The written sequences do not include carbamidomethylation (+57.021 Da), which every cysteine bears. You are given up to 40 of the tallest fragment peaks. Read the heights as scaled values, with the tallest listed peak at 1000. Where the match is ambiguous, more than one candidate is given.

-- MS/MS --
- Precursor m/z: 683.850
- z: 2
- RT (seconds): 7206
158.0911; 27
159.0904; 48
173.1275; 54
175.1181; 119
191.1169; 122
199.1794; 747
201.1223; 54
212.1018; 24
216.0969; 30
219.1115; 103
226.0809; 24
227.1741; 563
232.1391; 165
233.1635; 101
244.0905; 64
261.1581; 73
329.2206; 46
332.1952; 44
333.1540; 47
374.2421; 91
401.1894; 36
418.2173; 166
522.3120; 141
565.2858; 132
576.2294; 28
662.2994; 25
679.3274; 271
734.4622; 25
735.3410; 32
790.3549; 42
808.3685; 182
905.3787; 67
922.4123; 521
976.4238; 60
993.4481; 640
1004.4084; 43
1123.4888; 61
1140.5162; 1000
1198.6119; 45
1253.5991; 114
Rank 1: ILFANENFWGR
Confidence: 55%
Runners-up: ILFAENNFWGR - 20%
The order of two neighbouring residues is in doubt.
Precursor neutral mass: 1365.685 Da
Assigned peaks (best match):
y1-NH3: 158.0911
immonium W: 159.0904
y1: 175.1181
internal FA-CO: 191.1169
a2: 199.1794
internal NE-CO: 216.0969
internal FA: 219.1115
internal NE-H2O: 226.0809
b2: 227.1741
y2: 232.1391
internal LF-CO: 233.1635
internal NE: 244.0905
internal LF: 261.1581
internal LFA: 332.1952
internal FAN: 333.1540
b3: 374.2421
y3-NH3: 401.1894
y3: 418.2173
y4: 565.2858
y5-NH3: 662.2994
y5: 679.3274
y6-H2O: 790.3549
y6: 808.3685
y7-NH3: 905.3787
y7: 922.4123
y8-NH3: 976.4238
y8: 993.4481
y9-NH3: 1123.4888
y9: 1140.5162
y10: 1253.5991

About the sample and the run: Protein digestion was performed with trypsin. Tandem mass spectra were obtained on Q Exactive.